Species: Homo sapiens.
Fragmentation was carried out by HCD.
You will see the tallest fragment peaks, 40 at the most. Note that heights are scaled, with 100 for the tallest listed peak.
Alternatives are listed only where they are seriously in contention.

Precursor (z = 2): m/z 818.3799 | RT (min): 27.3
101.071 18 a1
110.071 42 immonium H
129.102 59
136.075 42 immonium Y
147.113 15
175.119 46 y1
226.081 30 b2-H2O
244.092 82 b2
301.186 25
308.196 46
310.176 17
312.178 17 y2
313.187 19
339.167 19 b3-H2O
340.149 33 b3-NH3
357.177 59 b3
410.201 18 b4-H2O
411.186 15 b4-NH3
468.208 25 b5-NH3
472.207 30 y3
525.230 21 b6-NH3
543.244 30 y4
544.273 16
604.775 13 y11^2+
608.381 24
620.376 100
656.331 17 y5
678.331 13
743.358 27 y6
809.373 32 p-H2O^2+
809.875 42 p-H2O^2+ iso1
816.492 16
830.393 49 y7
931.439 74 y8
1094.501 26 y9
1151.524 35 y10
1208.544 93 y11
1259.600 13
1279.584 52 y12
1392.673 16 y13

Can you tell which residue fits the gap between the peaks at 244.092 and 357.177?
Observed difference: 113.085. Matching residue: leucine or isoleucine (L/I). Residue mass: 113.084.

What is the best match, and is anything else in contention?
QDLAGGYTSSLAC[Carbamidomethyl]HR (confidence 99%)